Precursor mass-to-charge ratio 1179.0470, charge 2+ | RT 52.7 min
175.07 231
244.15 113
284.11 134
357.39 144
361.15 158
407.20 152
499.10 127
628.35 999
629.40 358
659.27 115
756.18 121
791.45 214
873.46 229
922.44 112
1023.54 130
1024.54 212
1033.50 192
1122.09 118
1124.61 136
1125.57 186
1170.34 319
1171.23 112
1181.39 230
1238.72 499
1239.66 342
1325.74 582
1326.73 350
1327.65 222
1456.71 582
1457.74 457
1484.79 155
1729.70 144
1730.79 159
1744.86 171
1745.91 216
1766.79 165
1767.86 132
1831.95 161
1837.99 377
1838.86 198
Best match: KDLYAN[-17.0265]NVMSGGTTMYPGIADR - less likely, 35%; KDLYANN[-17.0265]VMSGGTTMYPGIADR - less likely, 35%
Identified fragments (top candidate): 175.07 = y1, 244.15 = b2, 357.39 = b3, 361.15 = y3, 628.35 = y6, 629.40 = y6 13C, 791.45 = y7, 873.46 = a8, 922.44 = y8, 1023.54 = y9, 1124.61 = y10, 1170.34 = precursor-H2O++, 1181.39 = y11, 1238.72 = y12, 1239.66 = y12 13C, 1325.74 = y13, 1326.73 = y13 13C, 1456.71 = y14, 1457.74 = y14 13C, 1729.70 = b16, 1730.79 = b16 13C, 1766.79 = y17, 1767.86 = y17 13C, 1837.99 = y18, 1838.86 = y18 13C

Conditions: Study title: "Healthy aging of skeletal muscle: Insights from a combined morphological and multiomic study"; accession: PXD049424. Species sampled: Homo sapiens. Sample conditions: material: skeletal muscle biopsy; clinical group: healthy (no neuromuscular disorder); extract: whole tissue protein lysate, tryptic digest. Protease for the digest: trypsin. Run on Orbitrap Fusion Lumos, fragmented with HCD. Fragments were measured at unit resolution, so match them within 0.5 m/z.